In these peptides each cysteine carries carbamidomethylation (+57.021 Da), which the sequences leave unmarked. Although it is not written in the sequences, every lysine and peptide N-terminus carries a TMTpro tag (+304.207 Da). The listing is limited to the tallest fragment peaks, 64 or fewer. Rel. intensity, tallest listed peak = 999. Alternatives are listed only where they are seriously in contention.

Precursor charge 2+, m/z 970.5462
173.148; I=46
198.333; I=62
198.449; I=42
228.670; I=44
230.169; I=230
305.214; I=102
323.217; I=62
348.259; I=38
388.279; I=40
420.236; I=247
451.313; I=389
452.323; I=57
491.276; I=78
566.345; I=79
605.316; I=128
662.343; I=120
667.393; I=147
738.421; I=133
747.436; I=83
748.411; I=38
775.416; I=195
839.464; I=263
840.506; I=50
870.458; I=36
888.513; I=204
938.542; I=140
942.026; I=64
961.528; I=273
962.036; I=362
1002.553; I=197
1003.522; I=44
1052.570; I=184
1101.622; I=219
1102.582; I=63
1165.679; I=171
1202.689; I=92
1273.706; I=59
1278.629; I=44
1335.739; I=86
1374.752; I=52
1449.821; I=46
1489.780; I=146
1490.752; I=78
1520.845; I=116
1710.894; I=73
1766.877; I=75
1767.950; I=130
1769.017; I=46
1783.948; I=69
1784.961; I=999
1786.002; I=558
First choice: DAGLGGLFLPEDK
Conf.: probable
PTMs: only the fixed ones
Precursor mass error: -6.9 ppm
Matched intensity: 30%
Bond coverage: 6 of 12
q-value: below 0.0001
Source protein: Rab11 family-interacting protein 4 (RAB11FIP4, E1BDG6)
Protein positions: 176-188
Species: Bos taurus
Neutral mass: 1939.078 Da
Order taken from the database: G3-G6, F8-E11
Fragment annotation:
m/z 451.313: y1+
m/z 566.345: y2+
m/z 1165.679: y7+
m/z 1449.821: y11+
m/z 1520.845: y12+
m/z 420.236: b1+
m/z 491.276: b2+
m/z 775.416: b6+
m/z 888.513: b7+
m/z 1374.752: b11+
m/z 1489.780: b12+
m/z 962.036: precursor-NH3++
m/z 305.214: whole tag

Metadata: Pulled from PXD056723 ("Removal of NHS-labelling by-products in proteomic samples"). The study's record names Homo sapiens and Bos taurus. Experimental condition: strain: Expi293; material: cell line tryptic peptides; treatment: Tris quench. The proteins were cleaved with trypsin. Fragmentation by HCD; spectra measured on Orbitrap Ascend.